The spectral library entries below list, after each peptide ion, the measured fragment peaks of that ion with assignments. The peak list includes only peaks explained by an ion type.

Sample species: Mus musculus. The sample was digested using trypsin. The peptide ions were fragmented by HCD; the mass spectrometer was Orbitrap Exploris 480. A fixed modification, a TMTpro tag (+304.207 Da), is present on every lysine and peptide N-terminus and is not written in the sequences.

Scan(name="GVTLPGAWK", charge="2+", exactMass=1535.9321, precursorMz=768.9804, mzs=np.array([451.324, 862.519, 305.217, 562.358, 675.443, 461.309, 159.093, 637.405, 647.448, 362.239, 657.431, 433.314, 544.347, 226.121, 900.559, 829.519, 708.440, 975.601, 765.462]), intensities=np.array([1000, 822, 730, 577, 412, 313, 264, 196, 134, 127, 120, 109, 99, 98, 85, 71, 64, 57, 55]), ion=["y1", "y5", "tag ion", "b3", "b4", "b2", "imm(W)", "y2", "a4", "b1", "b4-H2O", "a2", "b3-H2O", "internal PGA", "b7", "b6", "y3", "y6", "y4"])
Estimated confidence: 99%

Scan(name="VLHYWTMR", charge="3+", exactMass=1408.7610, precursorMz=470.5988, mzs=np.array([517.372, 404.286, 756.356, 593.291, 136.077, 175.120, 407.211, 376.291, 893.417, 327.719, 289.136, 159.093, 305.216, 390.184, 1006.502, 654.431, 158.094, 301.132, 205.102, 489.377, 626.437, 322.157, 350.153, 273.137, 251.152, 576.264, 306.162, 233.098, 447.212, 223.158, 451.201, 414.217, 739.330, 575.280, 433.191, 288.137, 409.254, 157.110, 270.126, 738.341]), intensities=np.array([1000, 935, 661, 586, 403, 326, 236, 188, 176, 135, 117, 113, 113, 106, 105, 97, 82, 75, 74, 74, 68, 68, 68, 64, 64, 63, 57, 56, 51, 45, 36, 33, 29, 28, 22, 18, 16, 15, 15, 14]), ion=["b2", "b1", "y5", "y4", "imm(Y)", "y1", "y3", "a1", "y6", "b3^2", "y2-NH3", "imm(W)", "tag ion", "y3-NH3", "y7", "b3", "y1-NH3", "internal HY", "internal TM-CO", "a2", "a3", "internal YW-CO", "internal YW", "internal HY-CO", "internal LH", "y4-NH3", "y2", "internal TM", "y6^2", "internal LH-CO", "internal YWT", "internal LHY", "y5-NH3", "y4-H2O", "internal YWT-H2O", "internal WT", "b4^2", "y1-H2O", "internal WT-H2O", "y5-H2O"])
Estimated confidence: 99%